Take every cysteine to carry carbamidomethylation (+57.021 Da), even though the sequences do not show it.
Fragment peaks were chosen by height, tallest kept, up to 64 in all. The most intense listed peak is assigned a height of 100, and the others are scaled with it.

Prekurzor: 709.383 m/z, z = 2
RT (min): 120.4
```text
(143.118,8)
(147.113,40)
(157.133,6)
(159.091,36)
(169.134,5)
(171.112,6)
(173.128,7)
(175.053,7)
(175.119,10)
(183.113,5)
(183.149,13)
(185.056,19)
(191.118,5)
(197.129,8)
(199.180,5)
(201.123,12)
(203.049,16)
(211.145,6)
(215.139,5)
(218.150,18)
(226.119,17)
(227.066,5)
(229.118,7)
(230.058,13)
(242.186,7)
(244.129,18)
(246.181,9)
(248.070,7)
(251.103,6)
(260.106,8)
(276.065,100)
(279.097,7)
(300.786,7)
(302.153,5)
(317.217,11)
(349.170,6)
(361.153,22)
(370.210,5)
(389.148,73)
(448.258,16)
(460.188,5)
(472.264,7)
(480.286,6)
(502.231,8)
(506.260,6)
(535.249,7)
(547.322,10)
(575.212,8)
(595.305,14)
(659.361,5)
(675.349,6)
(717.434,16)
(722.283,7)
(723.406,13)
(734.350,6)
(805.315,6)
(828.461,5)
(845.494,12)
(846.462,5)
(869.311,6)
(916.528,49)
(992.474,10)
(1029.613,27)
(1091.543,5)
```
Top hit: CDIIAQGIVMAVK
ID confidence: firm, 99%
Other possibilities: none found
Calculated monoisotopic mass: 1416.7469 Da
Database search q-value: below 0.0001
Observed mass: 1416.751 Da
Stretches of unproven order: C1-D2, G7-I8
Peaks accounted for:
- 147.113: y1
- 246.181: y2
- 317.217: y3
- 448.258: y4
- 547.322: y5
- 717.434: y7
- 845.494: y8
- 916.528: y9
- 1029.613: y10
- 276.065: b2
- 389.148: b3
- 502.231: b4
- 828.461: y8-NH3
- 248.070: a2
- 361.153: a3
- 143.118: int GI-CO
- 171.112: int GI
- 201.123: int DI-CO
- 229.118: int DI
- 302.153: int VMA
- 370.210: int IAQG

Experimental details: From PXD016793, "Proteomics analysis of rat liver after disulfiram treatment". Source organism: Rattus norvegicus. The sample: strain: Sprague-Dawley; material: liver; treatment: none (standard diet alone); dose: 0 mg/kg body weight; medium: standard diet; time: 12 weeks. The digesting enzyme was trypsin. Which instrument and fragmentation? Q Exactive and HCD.